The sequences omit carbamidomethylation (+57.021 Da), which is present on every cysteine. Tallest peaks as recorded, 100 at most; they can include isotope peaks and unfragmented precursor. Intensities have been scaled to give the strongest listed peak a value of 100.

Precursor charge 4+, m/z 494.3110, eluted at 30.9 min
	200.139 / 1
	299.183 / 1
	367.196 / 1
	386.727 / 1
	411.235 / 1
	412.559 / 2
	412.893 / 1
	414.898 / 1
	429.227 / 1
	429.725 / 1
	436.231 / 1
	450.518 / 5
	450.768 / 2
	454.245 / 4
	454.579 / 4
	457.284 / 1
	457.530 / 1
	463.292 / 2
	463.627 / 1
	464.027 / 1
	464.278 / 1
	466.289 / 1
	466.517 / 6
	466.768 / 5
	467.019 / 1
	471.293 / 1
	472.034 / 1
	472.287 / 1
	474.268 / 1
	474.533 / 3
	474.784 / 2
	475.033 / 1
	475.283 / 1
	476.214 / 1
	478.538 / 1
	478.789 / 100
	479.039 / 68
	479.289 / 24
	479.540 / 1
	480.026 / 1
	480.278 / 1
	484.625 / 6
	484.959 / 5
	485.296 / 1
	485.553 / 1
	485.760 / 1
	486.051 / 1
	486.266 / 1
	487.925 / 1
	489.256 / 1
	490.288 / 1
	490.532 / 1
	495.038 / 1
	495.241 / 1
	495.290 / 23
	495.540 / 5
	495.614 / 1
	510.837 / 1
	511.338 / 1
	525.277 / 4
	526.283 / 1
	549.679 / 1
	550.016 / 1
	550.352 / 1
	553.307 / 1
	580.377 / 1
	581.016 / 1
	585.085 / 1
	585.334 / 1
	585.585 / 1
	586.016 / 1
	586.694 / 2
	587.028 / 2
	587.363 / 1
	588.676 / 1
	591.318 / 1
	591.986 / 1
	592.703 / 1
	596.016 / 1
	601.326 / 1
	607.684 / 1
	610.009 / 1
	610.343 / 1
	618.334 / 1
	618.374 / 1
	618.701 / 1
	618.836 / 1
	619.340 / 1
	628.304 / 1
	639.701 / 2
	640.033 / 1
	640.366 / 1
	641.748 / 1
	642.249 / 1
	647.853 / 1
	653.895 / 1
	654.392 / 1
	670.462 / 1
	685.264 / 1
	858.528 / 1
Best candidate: AKQPAQKLAVGIKAVPNKL (low, 60%)
Measured neutral mass: 1973.215 Da
Matched peaks: 471.293 y4+, 549.679 y16+++, 200.139 b2+, 550.016 y16+++ isotope, 550.352 y16+++ 2nd isotope

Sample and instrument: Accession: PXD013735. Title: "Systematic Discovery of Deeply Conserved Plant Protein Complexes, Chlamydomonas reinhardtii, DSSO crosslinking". Taxonomy: Chlamydomonas reinhardtii. Co-fractionation and crosslinking mass spectrometry to discover conserved protein complexes in Chlamydomonas reinhardtii. A native cell extract was separated by size exclusion chromatography. Each fraction was crosslinked with DSSO and digested with trypsin or chymotrypsin, and each digest was run twice. Enzymatic digestion was performed using chymotrypsin. These are CID spectra acquired on Orbitrap Fusion Lumos.